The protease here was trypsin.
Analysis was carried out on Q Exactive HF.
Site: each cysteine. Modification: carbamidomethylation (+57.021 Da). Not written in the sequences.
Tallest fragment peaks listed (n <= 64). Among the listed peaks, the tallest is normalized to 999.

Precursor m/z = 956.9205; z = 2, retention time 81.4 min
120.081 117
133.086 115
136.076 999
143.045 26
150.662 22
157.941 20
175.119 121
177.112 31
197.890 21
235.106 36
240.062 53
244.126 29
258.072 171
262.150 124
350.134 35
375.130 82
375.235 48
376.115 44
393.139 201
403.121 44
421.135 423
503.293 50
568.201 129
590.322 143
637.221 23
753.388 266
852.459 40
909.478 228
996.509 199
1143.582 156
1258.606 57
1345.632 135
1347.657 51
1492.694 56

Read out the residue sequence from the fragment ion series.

Since the precursor at m/z 956.9205 has charge 2+, its neutral mass is 1911.826 Da.

y series from the C-terminal end, starting value H2O + H+ (19.018):
y1 175.119: +156.101 = R
y2 262.150: +87.031 = S
y3 375.235: +113.085 = L/I
y4 503.293: +128.058 = Q
y5 590.322: +87.029 = S
y6 753.388: +163.066 = Y
y7 852.459: +99.071 = V
y8 909.478: +57.019 = G
y9 996.509: +87.031 = S
y10 1143.582: +147.073 = F
y11 1258.606: +115.024 = D
y12 1345.632: +87.026 = S
y13 1492.694: +147.062 = F
Final y -> MH+: 420.14 = an unresolved gap

Starting from a proton (1.007), the b series reads from the N-terminus:
b1 143.045: +142.038 = N with the terminal +27.99
b2 258.072: +115.027 = D
b3 421.135: +163.063 = Y
b4 568.201: +147.066 = F

Record: peptide [+27.9949]-NDYFSDFSGVYSQISR, matched; mass 1911.828 Da, calculated. These steps cannot tell L from I.

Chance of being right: 0.85
Matched peaks: immonium Y = 136.076 | b3 = 421.135 | y6 = 753.388 | y8 = 909.478 | a3 = 393.139 | y9 = 996.509 | b2 = 258.072 | y10 = 1143.582 | y5 = 590.322 | y12 = 1345.632 | b4 = 568.201 | y2 = 262.150 | y1 = 175.119 | immonium F = 120.081 | y11 = 1258.606 | y13 = 1492.694 | b2-H2O = 240.062 | y4 = 503.293 | y3 = 375.235 | b3-H2O = 403.121 | y7 = 852.459 | int. FS = 235.106 | int. FSD = 350.134 | b1 = 143.045 | b5-H2O = 637.221